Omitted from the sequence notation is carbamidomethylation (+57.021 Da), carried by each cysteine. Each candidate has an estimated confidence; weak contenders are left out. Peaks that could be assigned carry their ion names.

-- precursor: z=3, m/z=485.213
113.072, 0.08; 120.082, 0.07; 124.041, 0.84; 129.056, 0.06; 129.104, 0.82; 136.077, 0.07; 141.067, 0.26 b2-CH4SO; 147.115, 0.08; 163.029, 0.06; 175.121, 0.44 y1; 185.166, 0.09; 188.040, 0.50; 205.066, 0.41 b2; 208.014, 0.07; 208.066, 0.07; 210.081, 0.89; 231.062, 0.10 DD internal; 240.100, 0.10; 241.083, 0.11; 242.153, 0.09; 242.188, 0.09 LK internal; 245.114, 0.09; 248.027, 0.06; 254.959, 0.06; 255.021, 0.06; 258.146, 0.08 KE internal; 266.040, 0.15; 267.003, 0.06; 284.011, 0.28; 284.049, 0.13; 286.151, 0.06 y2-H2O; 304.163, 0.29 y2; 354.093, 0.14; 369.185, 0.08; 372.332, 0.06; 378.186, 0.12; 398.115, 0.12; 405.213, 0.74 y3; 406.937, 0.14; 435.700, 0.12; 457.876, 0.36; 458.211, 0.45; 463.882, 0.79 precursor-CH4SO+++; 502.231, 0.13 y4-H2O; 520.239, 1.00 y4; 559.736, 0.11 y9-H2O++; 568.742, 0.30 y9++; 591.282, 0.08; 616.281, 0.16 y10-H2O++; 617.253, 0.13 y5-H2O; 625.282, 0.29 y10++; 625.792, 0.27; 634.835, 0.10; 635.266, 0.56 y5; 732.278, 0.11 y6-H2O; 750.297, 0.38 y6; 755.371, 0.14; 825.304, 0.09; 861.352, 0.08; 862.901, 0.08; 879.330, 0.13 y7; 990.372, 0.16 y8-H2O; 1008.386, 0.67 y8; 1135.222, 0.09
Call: GM[+15.9949]LKEEDDDTER
ID confidence: 99%
Modifications: oxidation on M2 | Elemental formula: C56H92N16O27S | Theoretical neutral mass: 1452.6039 Da | Protein: Protein canopy homolog 4 (CNPY4, Q8N129) | Location: 22-33 | Measured neutral mass: 1452.617 Da | Order not fixed by the main ion series: G1-M2

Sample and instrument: Taxonomy: Homo sapiens. Which fragmentation method? HCD.